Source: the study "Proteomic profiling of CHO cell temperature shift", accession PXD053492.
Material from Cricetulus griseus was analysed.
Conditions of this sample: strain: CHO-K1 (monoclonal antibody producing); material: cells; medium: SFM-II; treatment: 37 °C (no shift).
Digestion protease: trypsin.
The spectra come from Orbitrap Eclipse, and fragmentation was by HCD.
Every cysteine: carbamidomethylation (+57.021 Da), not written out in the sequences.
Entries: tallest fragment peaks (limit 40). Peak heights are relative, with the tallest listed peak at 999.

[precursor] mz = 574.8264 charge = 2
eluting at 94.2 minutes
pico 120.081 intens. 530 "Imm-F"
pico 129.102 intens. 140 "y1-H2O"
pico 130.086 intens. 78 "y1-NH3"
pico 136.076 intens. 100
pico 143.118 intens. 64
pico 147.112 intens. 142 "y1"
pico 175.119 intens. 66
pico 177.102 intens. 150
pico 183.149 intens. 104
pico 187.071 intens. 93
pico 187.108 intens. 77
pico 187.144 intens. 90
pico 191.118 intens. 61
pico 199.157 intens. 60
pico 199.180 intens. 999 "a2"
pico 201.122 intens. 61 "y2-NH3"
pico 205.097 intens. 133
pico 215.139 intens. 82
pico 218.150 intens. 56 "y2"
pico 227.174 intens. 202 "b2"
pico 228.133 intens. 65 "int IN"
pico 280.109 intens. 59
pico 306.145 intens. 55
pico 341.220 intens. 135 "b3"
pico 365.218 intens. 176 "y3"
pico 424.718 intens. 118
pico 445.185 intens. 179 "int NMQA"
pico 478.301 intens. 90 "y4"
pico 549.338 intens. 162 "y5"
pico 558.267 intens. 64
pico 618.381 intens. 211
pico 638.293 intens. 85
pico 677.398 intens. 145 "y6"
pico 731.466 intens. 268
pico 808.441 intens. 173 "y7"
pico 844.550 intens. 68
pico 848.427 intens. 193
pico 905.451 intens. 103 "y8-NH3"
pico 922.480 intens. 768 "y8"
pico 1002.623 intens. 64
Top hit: LINMQAIFAK
Match confidence: very high
Other candidates: -
Monoisotopic mass: 1147.6424 Da | Intensity explained: 65% | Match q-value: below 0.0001 | Protein match: Deoxyhypusine synthase (Dhps, G3HCV7) | Position in protein: 265-274 | Measured neutral mass: 1147.638 Da